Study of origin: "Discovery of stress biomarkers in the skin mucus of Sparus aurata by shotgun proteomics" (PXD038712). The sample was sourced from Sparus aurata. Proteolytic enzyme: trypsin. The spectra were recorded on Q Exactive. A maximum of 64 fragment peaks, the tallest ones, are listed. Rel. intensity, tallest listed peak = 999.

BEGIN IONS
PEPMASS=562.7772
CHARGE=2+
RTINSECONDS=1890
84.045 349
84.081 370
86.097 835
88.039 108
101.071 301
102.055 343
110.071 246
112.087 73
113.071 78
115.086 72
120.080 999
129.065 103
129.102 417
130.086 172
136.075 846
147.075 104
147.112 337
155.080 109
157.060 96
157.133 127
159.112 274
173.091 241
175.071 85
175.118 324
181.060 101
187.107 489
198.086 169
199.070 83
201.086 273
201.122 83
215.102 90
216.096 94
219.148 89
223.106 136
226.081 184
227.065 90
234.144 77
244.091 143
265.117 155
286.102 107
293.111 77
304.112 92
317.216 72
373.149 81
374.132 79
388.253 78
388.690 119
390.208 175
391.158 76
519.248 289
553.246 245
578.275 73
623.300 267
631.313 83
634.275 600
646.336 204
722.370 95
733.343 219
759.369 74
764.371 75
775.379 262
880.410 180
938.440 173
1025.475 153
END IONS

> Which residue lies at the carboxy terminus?
Residue: lysine (K).

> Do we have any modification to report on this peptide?
No reportable modification.

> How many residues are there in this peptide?
It contains 10 residues.

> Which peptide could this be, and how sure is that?
* VSYEEEAAVK: firm

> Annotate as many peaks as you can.
- y1, 147.112
- y3, 317.216
- y4, 388.253
- y6, 646.336
- y7, 775.379
- y8, 938.440
- y9, 1025.475
- b2, 187.107
- y1-H2O, 129.102
- y1-NH3, 130.086
- a2, 159.112
- imm(E-H2O), 84.045
- imm(K-NH3), 84.081
- imm(E), 102.055
- imm(Y), 136.075